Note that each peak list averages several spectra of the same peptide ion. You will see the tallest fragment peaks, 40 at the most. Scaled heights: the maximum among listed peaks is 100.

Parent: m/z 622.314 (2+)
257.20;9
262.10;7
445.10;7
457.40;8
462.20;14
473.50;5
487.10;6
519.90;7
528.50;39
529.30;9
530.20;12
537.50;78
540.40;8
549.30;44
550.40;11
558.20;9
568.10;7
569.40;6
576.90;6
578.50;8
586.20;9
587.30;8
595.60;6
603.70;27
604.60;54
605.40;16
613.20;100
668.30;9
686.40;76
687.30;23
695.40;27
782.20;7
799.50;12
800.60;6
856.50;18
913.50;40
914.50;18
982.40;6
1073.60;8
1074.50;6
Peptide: GLC(cam)GGIHSSISR
Probability: 99%
Matched intensity: 74%
Backbone bonds with an ion: 8 of 11
Protein: ATP synthase subunit gamma, mitochondrial (atp3, O74754)
Position in protein: 106-117
Order taken from the database: G1-L2, S9-I10, S11-R12
Labelled peaks: y2 262.10, b5 445.10, y9^2 457.40, y4 462.20, y10-H2O^2 528.50, y10^2 537.50, b6-H2O 540.40, y5 549.30, y5 iso1 550.40, b6 558.20, precursor-H2O^2 613.20, y6-H2O 668.30, y6 686.40, y6 iso1 687.30, b7 695.40, y7 799.50, y7 iso1 800.60, y8 856.50, y9 913.50, y9 iso1 914.50, b10 982.40, y10 1073.60, y10 iso1 1074.50

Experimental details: Sample organism: Schizosaccharomyces pombe. Frag. method: CID. The fragment scans are low resolution (about ±0.5 m/z).